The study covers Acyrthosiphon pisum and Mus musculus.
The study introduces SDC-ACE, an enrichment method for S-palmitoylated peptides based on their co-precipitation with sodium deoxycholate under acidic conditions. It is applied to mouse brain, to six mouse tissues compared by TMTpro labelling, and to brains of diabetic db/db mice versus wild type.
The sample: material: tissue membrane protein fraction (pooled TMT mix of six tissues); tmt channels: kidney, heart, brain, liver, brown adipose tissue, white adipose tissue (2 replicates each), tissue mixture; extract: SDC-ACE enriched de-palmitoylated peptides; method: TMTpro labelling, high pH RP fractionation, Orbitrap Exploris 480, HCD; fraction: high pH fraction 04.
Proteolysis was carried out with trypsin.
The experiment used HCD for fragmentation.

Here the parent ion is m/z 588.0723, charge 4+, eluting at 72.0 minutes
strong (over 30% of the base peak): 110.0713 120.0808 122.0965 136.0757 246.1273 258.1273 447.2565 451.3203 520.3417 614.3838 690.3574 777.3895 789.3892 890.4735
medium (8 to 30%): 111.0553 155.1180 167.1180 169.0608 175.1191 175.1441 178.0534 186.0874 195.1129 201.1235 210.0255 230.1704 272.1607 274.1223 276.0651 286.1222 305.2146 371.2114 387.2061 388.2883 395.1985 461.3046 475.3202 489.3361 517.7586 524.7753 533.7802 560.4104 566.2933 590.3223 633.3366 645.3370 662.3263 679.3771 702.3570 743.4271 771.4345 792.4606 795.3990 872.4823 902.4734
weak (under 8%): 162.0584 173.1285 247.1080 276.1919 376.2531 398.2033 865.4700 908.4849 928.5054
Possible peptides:
  SK[TMTpro]C[Carbamidomethyl]DITGLIEGQEYK[TMTpro] (99%)
PTMs: a TMTpro tag on K2, carbamidomethylation on C3 and a TMTpro tag on K15
Calculated monoisotopic mass: 2348.2543 Da
Mass error: +2.5 ppm
Intensity explained: 37%
Backbone bonds with an ion: 9 of 14
Organism: Mus musculus
Order taken from the database: S1-K2, C3-D4, T6-G7, I9-E10, G11-Q12
Identified fragments: 777.3895 -> b4-H2O, 451.3203 -> y1, 136.0757 -> Imm-Y, 614.3838 -> y2, 520.3417 -> b2, 890.4735 -> b5-H2O, 795.3990 -> b4, 305.2146 -> tag ion, 743.4271 -> y3, 533.7802 -> b7++, 272.1607 -> int ITG, 590.3223 -> b8++, 524.7753 -> b7-H2O++, 928.5054 -> y5, 908.4849 -> b5, 398.2033 -> b4++